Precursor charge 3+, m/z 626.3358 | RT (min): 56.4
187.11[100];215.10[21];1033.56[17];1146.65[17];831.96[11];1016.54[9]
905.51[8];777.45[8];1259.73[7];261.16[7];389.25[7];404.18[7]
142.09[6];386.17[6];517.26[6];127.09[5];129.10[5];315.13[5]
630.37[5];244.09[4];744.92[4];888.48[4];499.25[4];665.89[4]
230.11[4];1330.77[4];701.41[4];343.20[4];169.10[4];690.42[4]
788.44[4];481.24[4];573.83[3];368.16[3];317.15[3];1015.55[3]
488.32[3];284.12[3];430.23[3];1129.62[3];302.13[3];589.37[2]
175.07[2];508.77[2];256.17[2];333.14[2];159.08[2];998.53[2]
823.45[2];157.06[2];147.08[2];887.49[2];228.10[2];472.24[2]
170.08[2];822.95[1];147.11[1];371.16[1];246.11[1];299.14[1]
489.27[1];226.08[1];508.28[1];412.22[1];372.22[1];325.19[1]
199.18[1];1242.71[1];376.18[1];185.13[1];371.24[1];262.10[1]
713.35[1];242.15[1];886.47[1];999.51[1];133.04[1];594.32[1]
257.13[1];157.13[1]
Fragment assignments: 187.11 = a2; 215.10 = b2; 1033.56 = y9; 1146.65 = y10; 831.96 = y16++; 1016.54 = y9-NH3; 905.51 = y8; 777.45 = y7; 1259.73 = y11; 261.16 = y2; 389.25 = y3; 129.10 = y1-H2O; 630.37 = y11++; 244.09 = internal SSS-H2O; 744.92 = y14++; 888.48 = y8-NH3; 665.89 = y12++; 230.11 = internal SAA; 1330.77 = y12; 701.41 = y13++; 343.20 = internal SAAL; 690.42 = y6; 788.44 = y15++; 573.83 = y10++; 317.15 = internal QST; 1015.55 = y9-H2O; 488.32 = y4; 284.12 = b3-H2O; 1129.62 = y10-NH3; 302.13 = b3; 589.37 = y5; 175.07 = internal SS; 508.77 = y9-NH3++; 256.17 = internal AAL; 333.14 = internal SSSA; 159.08 = internal SA; 823.45 = y16-NH3++; 157.06 = internal SS-H2O; 147.08 = internal SS-CO; 887.49 = y8-H2O; 228.10 = internal SSA-H2O; 822.95 = y16-H2O++; 147.11 = y1; 371.16 = b4-H2O; 246.11 = internal SSA; 299.14 = internal QST-H2O; 508.28 = y9-H2O++; 372.22 = y3-NH3; 1242.71 = y11-NH3; 185.13 = internal AL; 371.24 = y3-H2O; 262.10 = internal SSS; 713.35 = b8-H2O; 242.15 = internal IQ; 257.13 = internal QQ; 157.13 = internal AL-CO
ID: DVSSSAALIQQSTTVKNK (almost certain)
Mods: none
Monoisotopic mass: 1875.9902 Da
Mass error: -2.4 ppm
Intensity explained: 82%
Taxon: Trichoplusia ni
Neutral mass: 1875.986 Da
Order taken from the database: D1-V2

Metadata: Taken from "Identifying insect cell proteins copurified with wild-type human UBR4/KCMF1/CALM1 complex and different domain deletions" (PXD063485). Taxonomy: Trichoplusia ni. The sample: strain: High Five cells; material: purified recombinant human UBR4/KCMF1/CALM1 complex with copurified insect proteins; extract: HisTrap affinity and size-exclusion purification. Cleavage enzyme: Asp-N. Spectra from Orbitrap Exploris 480, fragmentation method HCD.